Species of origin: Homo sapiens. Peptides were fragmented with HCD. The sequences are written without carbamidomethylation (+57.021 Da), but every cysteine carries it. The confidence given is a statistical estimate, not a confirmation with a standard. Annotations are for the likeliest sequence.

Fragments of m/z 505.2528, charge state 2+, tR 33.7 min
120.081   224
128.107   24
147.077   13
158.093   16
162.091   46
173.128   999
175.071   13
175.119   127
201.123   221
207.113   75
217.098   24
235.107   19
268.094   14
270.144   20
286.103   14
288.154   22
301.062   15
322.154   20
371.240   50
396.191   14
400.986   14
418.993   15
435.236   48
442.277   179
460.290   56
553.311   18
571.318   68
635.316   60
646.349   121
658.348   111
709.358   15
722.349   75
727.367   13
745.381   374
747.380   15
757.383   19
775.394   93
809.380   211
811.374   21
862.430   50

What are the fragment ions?
175.119 is y_1+; 322.154 is y_2+; 435.236 is y_3+; 635.316 is y_5+; 722.349 is y_6+; 809.380 is y_7+; 201.123 is b_2+; 288.154 is b_3+; 158.093 is y_1-NH3+; 371.240 is y_3-CH4SO+; 442.277 is y_4-CH4SO+; 571.318 is y_5-CH4SO+; 658.348 is y_6-CH4SO+; 745.381 is y_7-CH4SO+; 396.191 is y_7-H2O++; 270.144 is b_3-H2O+; 173.128 is a_2+; 147.077 is int SS-CO; 175.071 is int SS

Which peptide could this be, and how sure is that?
SLSSEALM[Oxidation]R
Estimated confidence: 99%

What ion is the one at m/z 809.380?
That peak, m/z 809.380, is y_7+: the last 7 residues (SSEALMR), charge 1+.